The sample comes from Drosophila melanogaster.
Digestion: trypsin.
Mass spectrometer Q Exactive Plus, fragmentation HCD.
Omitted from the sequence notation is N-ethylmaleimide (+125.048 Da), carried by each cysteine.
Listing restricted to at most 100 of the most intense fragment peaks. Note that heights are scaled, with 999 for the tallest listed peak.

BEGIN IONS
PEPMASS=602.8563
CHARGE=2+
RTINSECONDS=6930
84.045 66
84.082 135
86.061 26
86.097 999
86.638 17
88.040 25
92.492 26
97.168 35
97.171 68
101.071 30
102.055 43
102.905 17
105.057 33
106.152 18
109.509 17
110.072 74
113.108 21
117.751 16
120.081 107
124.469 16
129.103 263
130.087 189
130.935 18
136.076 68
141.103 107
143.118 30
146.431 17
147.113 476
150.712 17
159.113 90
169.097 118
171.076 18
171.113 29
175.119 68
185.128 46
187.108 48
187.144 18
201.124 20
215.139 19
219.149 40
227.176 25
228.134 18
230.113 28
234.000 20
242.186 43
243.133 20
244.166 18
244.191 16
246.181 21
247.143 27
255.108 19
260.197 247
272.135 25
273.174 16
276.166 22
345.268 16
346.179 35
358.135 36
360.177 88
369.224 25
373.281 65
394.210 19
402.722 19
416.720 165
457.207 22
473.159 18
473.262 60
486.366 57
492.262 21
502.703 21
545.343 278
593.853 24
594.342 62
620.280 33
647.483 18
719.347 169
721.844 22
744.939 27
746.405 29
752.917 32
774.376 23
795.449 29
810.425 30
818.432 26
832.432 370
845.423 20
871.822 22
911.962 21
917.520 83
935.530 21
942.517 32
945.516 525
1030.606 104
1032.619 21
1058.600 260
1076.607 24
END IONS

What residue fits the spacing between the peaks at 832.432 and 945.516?
Observed 113.084, residue mass 113.084, matched to leucine or isoleucine (L/I).

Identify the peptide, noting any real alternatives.
DRGQYVLLIK, probability 99%

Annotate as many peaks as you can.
{"84.045": "imm. Q-NH3", "84.082": "imm. K-NH3", "86.097": "imm. L/I", "88.040": "a1", "101.071": "imm. Q", "129.103": "y1-H2O", "130.087": "y1-NH3", "136.076": "imm. Y", "147.113": "y1", "227.176": "int LL", "242.186": "y2-H2O", "255.108": "b2-NH3", "260.197": "y2", "272.135": "b2", "360.177": "b6++", "373.281": "y3", "416.720": "b7++", "473.262": "b8++", "486.366": "y4", "545.343": "y9++", "593.853": "precursor-H2O++", "594.342": "precursor-NH3++", "620.280": "b5", "719.347": "b6", "832.432": "b7", "917.520": "a8", "945.516": "b8", "1030.606": "a9", "1058.600": "b9"}

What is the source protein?
Filamin-A (cher, Q9VEN1), residues 2186 to 2195; the same sequence is also encoded elsewhere (other genes: 2).

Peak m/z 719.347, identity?
m/z 719.347 = b6; the first 6 residues (DRGQYV), charge 1+.

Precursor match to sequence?
The error is +0.4 ppm relative to the theoretical m/z of 602.8561.